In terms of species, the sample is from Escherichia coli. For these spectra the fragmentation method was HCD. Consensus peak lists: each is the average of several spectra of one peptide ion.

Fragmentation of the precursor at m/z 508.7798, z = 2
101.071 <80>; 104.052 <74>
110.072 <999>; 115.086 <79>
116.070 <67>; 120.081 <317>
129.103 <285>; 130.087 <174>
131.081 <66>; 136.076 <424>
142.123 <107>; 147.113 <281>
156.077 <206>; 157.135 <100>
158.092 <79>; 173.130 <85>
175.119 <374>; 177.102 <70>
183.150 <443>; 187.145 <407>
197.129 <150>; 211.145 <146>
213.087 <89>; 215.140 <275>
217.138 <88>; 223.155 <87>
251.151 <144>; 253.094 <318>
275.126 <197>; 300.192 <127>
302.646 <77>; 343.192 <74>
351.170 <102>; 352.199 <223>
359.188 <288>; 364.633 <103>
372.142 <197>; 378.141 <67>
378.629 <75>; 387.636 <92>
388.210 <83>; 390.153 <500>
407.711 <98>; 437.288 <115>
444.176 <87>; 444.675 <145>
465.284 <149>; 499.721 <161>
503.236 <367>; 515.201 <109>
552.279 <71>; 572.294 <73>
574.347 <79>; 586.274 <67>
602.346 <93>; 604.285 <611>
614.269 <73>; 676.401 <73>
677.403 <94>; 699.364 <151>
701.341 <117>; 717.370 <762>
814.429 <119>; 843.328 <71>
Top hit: ITIHHDPIA
Posterior probability: 99%
PTMs: none
Formula: C46H73N13O13
Matched intensity: 42%
Protein: Cation efflux system protein CusF (cusF, P77214)
Location: 54-62
Taxon: Escherichia coli
Residues the ladder does not order: I1-T2, I3-H4, I8-A9
Interpreted peaks:
300.192 y3
552.279 y5
215.140 b2
465.284 b4
602.346 b5
717.370 b6
359.188 b6^2
814.429 b7
407.711 b7^2
197.129 b2-H2O
699.364 b6-H2O
187.145 a2
437.288 a4
574.347 a5
352.199 internal-TIH
388.210 internal-IHH
390.153 internal-HHD
503.236 internal-IHHD
110.072 Imm-H